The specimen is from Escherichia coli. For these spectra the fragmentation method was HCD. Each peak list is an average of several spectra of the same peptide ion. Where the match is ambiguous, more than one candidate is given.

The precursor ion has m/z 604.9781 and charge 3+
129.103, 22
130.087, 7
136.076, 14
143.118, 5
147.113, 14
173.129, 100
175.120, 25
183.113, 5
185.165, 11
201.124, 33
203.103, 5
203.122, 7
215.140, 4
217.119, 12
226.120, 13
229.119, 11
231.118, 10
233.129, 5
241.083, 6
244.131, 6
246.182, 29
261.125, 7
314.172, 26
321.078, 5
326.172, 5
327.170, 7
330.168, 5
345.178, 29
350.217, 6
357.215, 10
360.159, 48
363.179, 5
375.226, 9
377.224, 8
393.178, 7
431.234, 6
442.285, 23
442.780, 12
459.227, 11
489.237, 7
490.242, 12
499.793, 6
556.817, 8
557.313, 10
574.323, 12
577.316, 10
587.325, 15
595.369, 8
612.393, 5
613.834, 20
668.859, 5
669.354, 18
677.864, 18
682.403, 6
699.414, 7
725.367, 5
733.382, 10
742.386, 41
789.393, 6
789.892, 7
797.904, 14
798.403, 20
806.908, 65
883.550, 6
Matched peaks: a2 = 173.129, y1 = 175.120, b2-H2O = 183.113, b2 = 201.124, b3 = 330.168, y6^2 = 350.217, y9^2 = 499.793, y10^2 = 556.817, y10^2 M+1 = 557.313, y5-NH3 = 595.369, y5 = 612.393, y11^2 = 613.834, y12-H2O^2 = 668.859, y12-NH3^2 = 669.354, y12^2 = 677.864, y6-NH3 = 682.403, y13-H2O^2 = 733.382, y13^2 = 742.386, y14-H2O^2 = 797.904, y14-NH3^2 = 798.403, y14^2 = 806.908, y8 = 883.550
Peptide: SLEEQNNDALSPAIRR
Confidence: near certain
Lower-ranked matches: none in contention
Mods: none | Theoretical neutral mass: 1811.9126 Da | Protein's organism: Escherichia coli